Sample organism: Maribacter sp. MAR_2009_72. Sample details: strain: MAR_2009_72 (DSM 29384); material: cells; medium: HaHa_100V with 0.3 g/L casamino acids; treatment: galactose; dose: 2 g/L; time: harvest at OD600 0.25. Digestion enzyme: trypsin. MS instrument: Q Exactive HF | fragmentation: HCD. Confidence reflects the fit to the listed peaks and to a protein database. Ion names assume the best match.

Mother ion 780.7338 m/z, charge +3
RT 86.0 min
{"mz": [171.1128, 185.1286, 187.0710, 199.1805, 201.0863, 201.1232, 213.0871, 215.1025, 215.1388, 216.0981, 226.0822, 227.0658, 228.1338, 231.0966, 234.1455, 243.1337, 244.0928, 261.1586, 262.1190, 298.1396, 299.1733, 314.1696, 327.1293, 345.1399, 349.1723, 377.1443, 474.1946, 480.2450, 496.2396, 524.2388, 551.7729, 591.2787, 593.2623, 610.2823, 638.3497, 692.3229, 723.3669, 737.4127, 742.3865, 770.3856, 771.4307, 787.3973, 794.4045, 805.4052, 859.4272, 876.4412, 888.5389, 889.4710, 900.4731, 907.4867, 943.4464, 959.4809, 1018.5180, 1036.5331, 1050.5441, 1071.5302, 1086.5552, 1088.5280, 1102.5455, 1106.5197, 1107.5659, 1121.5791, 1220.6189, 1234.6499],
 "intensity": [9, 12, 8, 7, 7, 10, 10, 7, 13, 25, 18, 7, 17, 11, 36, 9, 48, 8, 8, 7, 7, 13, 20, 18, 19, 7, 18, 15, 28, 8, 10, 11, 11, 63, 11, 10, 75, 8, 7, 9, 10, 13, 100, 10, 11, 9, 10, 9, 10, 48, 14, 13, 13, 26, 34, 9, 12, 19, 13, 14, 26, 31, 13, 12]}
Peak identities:
234.1455 → y2
349.1723 → y3
496.2396 → y4
610.2823 → y5
723.3669 → y6
794.4045 → y7
907.4867 → y8
1050.5441 → y9
1121.5791 → y10
244.0928 → b2
345.1399 → b3
591.2787 → b5
692.3229 → b6
805.4052 → b7
876.4412 → b8
593.2623 → y5-NH3
889.4710 → y8-H2O
226.0822 → b2-H2O
227.0658 → b2-NH3
327.1293 → b3-H2O
474.1946 → b4-H2O
787.3973 → b7-H2O
859.4272 → b8-NH3
959.4809 → b9-H2O
1088.5280 → b10-H2O
216.0981 → a2
185.1286 → int(LA)
201.1232 → int(VT)
213.0871 → int(ET-H2O)
215.1025 → int(AE(+14.02))
215.1388 → int(TL)
228.1338 → int(IN)
231.0966 → int(ET)
243.1337 → int(EL)
262.1190 → int(NF)
299.1733 → int(AIN)
314.1696 → int(ELA)
377.1443 → int(NFD)
Top candidate: NETFVTLATELAE(+14.02)LAINFDSK
ID confidence: possible, 40%
Runners-up: NETFVTLATE(+14.02)LAELAINFDSK - possible, 40%
Neutral mass: 2339.180 Da